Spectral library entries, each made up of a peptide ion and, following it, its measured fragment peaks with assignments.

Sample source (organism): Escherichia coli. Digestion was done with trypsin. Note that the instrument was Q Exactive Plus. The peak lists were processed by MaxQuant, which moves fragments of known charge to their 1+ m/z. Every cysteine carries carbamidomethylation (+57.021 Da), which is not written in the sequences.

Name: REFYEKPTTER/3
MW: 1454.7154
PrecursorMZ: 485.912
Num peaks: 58
102.06 3 immonium E
104.05 2
113.07 1
120.08 2 immonium F
129.07 3
129.10 48
131.08 10
136.08 5 immonium Y
141.07 1
147.11 2
159.08 34
175.12 7 y1
185.09 3
186.12 2
199.11 1
212.10 1
230.11 7
240.13 8
259.07 2
262.14 2
269.12 1 b2-NH3
287.14 2 y2-NH3
307.14 20
342.18 2
366.21 3 y6 2+
405.21 5 y3
406.66 2
409.22 1
422.17 6
433.22 5 b3
453.71 3
506.26 14 y4
553.21 16
566.28 5
568.29 6 a4
585.30 3 y5-H2O
586.29 3 y5-NH3
596.28 17 b4
603.31 100 y5
684.25 8
688.36 1
693.37 4
697.33 13 a5
708.30 1 b5-NH3
725.33 40 b5
731.41 2 y6
741.27 29
742.26 8
759.39 3
812.31 23
836.40 2 b6-NH3
853.42 21 b6
856.45 17
869.33 15
950.47 3 b7
952.38 4
1437.70 16
1455.73 74 parent
Confidence: 0.99